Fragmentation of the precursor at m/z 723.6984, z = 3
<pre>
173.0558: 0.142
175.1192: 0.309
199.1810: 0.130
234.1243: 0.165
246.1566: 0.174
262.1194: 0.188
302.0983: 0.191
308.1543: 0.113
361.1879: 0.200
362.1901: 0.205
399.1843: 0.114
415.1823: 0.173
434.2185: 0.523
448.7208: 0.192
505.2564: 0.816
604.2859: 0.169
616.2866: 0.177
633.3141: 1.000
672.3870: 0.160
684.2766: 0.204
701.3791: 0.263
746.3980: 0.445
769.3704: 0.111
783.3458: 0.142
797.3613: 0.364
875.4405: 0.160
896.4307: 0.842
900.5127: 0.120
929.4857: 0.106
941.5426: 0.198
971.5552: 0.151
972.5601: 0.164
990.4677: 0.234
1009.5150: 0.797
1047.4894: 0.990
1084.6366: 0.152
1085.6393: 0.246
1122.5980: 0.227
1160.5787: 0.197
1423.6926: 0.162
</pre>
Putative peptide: IC(cam)DTHGIVLIGDEIQAGMAR (0.99)
Modified residues: carbamidomethylation on C2 | Elemental formula: C91H153N27O30S2 | Monoisotopic mass: 2168.0718 Da | Precursor error: +0.7 ppm | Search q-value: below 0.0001 | Species: Paracoccus denitrificans | Precursor neutral mass: 2168.073 Da | Order not shown by the fragments: I1-G6, G17-M18
Assignments:
175.1192 → y1
246.1566 → y2
434.2185 → y4
505.2564 → y5
633.3141 → y6
746.3980 → y7
875.4405 → y8
990.4677 → y9
1047.4894 → y10
1160.5787 → y11
684.2766 → b6
797.3613 → b7
399.1843 → b7²⁺
896.4307 → b8
448.7208 → b8²⁺
1009.5150 → b9
1122.5980 → b10
1423.6926 → b13
616.2866 → y6-NH3
769.3704 → a7
173.0558 → int(GD)
302.0983 → int(GDE)
415.1823 → int(IGDE)

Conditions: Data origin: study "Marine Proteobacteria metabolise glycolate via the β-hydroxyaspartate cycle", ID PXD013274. Origin (species): Paracoccus denitrificans PD1222. Sample details: strain: PD1222; material: cells; time: mid-exponential phase; extract: SDS lysate, tryptic peptides (SP3). Cleaved with trypsin. Tandem mass spectra were obtained on Q Exactive.